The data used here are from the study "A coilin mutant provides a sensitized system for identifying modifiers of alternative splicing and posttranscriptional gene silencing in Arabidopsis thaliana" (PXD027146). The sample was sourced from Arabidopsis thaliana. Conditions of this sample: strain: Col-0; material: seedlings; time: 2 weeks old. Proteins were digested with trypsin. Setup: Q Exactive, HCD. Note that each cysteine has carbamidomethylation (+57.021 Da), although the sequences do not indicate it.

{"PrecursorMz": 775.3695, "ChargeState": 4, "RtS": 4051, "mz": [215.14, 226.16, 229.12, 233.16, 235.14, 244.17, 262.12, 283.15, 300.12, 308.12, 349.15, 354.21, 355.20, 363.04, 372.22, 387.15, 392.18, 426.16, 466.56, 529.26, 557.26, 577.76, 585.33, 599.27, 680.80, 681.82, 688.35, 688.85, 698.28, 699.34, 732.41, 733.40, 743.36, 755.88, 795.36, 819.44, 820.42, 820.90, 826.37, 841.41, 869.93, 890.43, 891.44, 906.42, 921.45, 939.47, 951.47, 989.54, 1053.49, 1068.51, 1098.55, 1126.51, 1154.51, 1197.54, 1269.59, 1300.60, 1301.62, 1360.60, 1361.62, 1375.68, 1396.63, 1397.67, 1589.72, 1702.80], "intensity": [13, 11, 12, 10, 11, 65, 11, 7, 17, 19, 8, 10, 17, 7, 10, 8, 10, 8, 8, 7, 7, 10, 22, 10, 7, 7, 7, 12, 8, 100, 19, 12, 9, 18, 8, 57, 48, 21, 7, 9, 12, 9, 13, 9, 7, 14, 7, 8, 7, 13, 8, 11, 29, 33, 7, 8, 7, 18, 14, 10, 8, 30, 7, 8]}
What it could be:
1) SGYFNEKLEEYVEIPSDSGISFNVQPK with a sodium ion in place of a proton (+21.982 Da); the site is not settled: 0.90
Assigned peaks: 226.16 [y2-H2O]; 229.12 [VE internal]; 244.17 [y2]; 262.12 [FN internal]; 308.12 [b3]; 349.15 [SFN internal]; 354.21 [y3-H2O]; 355.20 [y3-NH3]; 372.22 [y3]; 392.18 [EYV internal]; 585.33 [y5]; 599.27 [b10++]; 680.80 [b11++]; 698.28 [b6]; 699.34 [y13++]; 732.41 [y6]; 755.88 [y14++]; 819.44 [y7]; 826.37 [b7]; 869.93 [y16++]; 921.45 [b8-H2O]; 939.47 [b8]; 951.47 [y17++]; 989.54 [y9]; 1068.51 [b9]; 1197.54 [b10]; 1360.60 [b11]; 1397.67 [y13]